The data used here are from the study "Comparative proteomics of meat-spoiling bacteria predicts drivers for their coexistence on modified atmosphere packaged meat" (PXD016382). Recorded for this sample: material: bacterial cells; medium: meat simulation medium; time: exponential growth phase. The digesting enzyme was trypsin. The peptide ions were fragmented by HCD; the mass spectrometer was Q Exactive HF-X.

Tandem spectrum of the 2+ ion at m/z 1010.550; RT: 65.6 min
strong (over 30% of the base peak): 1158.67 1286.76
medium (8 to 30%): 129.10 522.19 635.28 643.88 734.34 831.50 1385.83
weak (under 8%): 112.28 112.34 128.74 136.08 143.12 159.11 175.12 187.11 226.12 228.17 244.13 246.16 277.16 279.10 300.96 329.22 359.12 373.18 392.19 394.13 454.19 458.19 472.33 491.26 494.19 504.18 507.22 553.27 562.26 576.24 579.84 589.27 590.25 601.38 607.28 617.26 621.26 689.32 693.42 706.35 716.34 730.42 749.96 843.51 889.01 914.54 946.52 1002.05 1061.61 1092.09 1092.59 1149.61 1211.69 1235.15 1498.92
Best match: GADDYLVKPFAIEELLAR - fair; or GADDYIVKPFAIEELLAR - speculative
Ions assigned under the best match:
ion	m/z
y1 +R	175.12
y2 +A	246.16
y4 +LL	472.33
y5 +E	601.38
y6 +E	730.42
y7 +I	843.51
y8 +A	914.54
y9 +F	1061.61
y10 +P	1158.67
y10^2	579.84
y11 +K	1286.76
y11^2	643.88
y12 +V	1385.83
y12^2	693.42
y13 +L	1498.92
y13^2	749.96
y14^2 +Y	831.50
y15^2 +D	889.01
y16^2 +D	946.52
b4	359.12
b5 +Y	522.19
b6 +L	635.28
b7 +V	734.34
b5-H2O	504.18
b6-H2O	617.26
b7-H2O	716.34
a5	494.19
a6	607.28
a7	706.35
int. VK	228.17
int. YL	277.16
int. DY	279.10
int. DYL	392.19
int. DDY	394.13
int. DYLV	491.26
int. DDYL	507.22
imm(Y)	136.08